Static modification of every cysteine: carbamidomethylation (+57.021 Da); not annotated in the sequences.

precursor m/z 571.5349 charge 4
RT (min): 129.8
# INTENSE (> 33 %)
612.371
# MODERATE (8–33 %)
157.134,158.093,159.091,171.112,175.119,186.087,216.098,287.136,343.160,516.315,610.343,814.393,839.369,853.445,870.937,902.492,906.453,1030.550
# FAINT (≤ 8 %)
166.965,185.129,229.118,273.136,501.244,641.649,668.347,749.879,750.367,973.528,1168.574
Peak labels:
157.134 → AL-CO internal
158.093 → a2
159.091 → immonium W
171.112 → IG internal
175.119 → y1
185.129 → AL internal
186.087 → b2
216.098 → SQ internal
229.118 → DI internal
287.136 → ASQ internal
610.343 → y5
749.879 → y13^2+
814.393 → y14^2+
853.445 → y7
870.937 → y15^2+
906.453 → y16^2+
1168.574 → y10
Ranking:
  NAASQALEDSKSDIGWGHQIR: fairly high, 90%
Molecular formula: C96H151N31O34
Calculated mass: 2282.1040 Da
Mass error: +2.9 ppm
Bonds covered: 9 of 20
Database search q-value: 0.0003
Species: Pseudomonas putida
Neutral mass: 2282.110 Da

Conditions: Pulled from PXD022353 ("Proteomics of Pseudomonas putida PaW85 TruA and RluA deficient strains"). The sample comes from Pseudomonas putida KT2440. Sample details: strain: PaW85 (KT2440 isogenic); material: whole cells; genotype: rluA deletion; medium: M9 glucose + casamino acids; time: mid-log phase. Peptides were generated by digestion with trypsin. Tandem mass spectra were obtained on LTQ Orbitrap XL.